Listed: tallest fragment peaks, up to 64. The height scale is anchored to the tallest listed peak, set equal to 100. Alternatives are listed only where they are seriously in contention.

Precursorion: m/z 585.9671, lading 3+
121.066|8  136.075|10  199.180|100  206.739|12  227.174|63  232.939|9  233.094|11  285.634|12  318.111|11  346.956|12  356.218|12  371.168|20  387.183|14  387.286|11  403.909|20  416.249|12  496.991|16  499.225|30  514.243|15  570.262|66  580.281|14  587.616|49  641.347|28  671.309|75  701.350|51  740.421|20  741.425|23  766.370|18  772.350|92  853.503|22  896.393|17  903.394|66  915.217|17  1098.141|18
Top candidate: IIEVVDAIMTTAQSHQ (confidence 0.99)
Mods: none
Mass error: -4.4 ppm
Explained intensity: 60%
Cleavages seen: 9 of 15
Species: Homo sapiens
Neutral mass: 1754.879 Da
What each peak is: 199.180 -> a2; 227.174 -> b2; 233.094 -> int(MT); 285.634 -> y5(2+); 356.218 -> b3; 371.168 -> y3; 499.225 -> y4; 570.262 -> y5; 671.309 -> y6; 740.421 -> b7; 772.350 -> y7; 853.503 -> b8; 903.394 -> y8

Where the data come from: Organism: Homo sapiens. Fragmentation was done with HCD.